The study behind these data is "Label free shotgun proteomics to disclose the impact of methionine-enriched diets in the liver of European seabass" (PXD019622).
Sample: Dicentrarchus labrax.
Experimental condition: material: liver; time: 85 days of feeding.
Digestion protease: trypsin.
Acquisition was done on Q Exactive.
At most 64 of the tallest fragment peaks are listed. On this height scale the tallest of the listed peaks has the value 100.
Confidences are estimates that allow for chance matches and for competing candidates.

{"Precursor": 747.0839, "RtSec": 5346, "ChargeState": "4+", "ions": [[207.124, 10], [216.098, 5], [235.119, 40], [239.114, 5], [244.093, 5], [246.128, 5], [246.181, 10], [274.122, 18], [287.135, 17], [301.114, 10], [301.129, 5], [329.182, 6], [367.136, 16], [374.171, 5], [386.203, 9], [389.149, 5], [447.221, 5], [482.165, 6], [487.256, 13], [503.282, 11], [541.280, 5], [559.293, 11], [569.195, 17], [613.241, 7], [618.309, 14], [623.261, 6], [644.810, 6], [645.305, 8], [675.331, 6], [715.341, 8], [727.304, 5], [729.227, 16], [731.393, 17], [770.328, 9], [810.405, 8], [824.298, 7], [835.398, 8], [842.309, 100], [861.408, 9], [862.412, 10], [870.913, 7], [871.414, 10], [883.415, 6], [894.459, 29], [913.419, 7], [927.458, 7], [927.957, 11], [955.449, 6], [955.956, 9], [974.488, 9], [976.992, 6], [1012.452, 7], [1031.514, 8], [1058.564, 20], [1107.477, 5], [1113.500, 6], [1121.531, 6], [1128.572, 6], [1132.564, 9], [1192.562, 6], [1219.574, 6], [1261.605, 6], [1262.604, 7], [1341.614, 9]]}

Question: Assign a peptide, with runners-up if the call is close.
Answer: LC(cam)SDHNDPHLC(cam)DFIETHYLDEQVK
Match probability: 0.99
Could also be: none

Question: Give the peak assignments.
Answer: b7 = 842.309, y7 = 894.459, b2 = 274.122, y6 = 731.393, internal DHN = 367.136, y5 = 618.309, y4 = 503.282, y2 = 246.181, y15(2+) isotope = 955.956, y9 = 1132.564, internal PHLC(cam)DF = 770.328, y8 = 1031.514, y17(3+) = 715.341, b7-H2O = 824.298, b5 = 613.241, y10 isotope = 1262.604, y10 = 1261.605, y15(2+) = 955.449, internal PHLC(cam)D = 623.261, internal DHND = 482.165, a2 = 246.128, internal LC(cam)D = 389.149

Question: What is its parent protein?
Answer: Ferritin (LOC127351862, A0A8C4I394), residues 118 to 141.